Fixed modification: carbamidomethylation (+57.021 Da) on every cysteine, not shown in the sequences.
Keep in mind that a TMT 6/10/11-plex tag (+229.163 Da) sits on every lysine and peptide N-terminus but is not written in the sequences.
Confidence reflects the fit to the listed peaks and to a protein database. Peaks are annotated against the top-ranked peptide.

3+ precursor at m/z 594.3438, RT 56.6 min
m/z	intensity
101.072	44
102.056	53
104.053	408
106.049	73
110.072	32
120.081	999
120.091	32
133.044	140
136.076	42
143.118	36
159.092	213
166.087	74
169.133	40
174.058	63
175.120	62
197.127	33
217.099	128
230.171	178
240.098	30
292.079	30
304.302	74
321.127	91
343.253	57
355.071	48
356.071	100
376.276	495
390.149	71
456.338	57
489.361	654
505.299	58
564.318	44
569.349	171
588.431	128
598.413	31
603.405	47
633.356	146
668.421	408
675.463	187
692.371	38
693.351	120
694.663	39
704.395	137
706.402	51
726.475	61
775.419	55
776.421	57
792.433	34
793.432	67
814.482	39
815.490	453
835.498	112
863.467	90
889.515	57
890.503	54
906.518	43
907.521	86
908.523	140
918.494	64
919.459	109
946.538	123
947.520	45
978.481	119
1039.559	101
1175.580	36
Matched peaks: y1 (376.276), y2 (489.361), y3 (588.431), y4 (675.463), y5 (835.498), b3 (569.349), b4 (668.421), b5 (815.490), b6 (946.538), b8-H2O (1175.580), int(MC) (292.079), Imm-E (102.056), Imm-M (104.053), Imm-F (120.081), Imm-C(cam) (133.044), tag ion (230.171)
Candidate peptides:
1. PLEVFMCSVLK (secure)
Mods: only the fixed ones
Monoisotopic mass: 1780.0033 Da
Cleavages seen: 8 of 10
Protein match: Small COPII coat GTPase SAR1B (Sar1b, Q5HZY2)

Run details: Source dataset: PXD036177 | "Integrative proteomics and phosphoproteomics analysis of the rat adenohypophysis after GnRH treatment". Species of origin: Rattus norvegicus. Conditions of this sample: material: adenohypophysis; multiplexed conditions: negative control and GnRH (gonadorelin) treated. The protease used was trypsin. Mass spectrometer Q Exactive HF, fragmentation HCD.